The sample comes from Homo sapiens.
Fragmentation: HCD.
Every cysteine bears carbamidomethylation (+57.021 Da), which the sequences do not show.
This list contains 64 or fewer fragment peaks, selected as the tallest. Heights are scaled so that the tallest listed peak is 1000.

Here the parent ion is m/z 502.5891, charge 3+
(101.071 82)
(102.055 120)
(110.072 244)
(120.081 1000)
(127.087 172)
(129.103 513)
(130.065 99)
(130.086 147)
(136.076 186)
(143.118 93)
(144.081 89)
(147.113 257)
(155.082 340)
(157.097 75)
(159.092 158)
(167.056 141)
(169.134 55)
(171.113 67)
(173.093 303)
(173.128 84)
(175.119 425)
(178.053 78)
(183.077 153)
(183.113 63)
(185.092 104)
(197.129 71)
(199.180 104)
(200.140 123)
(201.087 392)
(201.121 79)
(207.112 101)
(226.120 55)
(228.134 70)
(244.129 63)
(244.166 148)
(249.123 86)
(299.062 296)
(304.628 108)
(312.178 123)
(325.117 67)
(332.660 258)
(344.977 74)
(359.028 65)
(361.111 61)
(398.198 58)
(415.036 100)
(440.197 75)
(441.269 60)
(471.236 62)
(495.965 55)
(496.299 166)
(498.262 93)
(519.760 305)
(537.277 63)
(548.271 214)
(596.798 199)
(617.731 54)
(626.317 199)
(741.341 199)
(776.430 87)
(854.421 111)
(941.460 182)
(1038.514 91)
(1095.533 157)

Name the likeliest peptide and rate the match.
EALPGPSLDQWHR, 0.99

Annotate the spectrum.
175.119 -> y1+, 201.087 -> b2+, 519.760 -> y8++, 173.093 -> a2+, 110.072 -> H immonium, 548.271 -> y9++, 626.317 -> y4+, 741.341 -> y5+, 596.798 -> y10++, 941.460 -> y7+, 159.092 -> W immonium, 1095.533 -> y9+, 183.077 -> b2-H2O+, 312.178 -> y2+, 102.055 -> a1+, 854.421 -> y6+, 498.262 -> y3+, 1038.514 -> y8+, 101.071 -> Q immonium, 471.236 -> y7++, 398.198 -> y10+++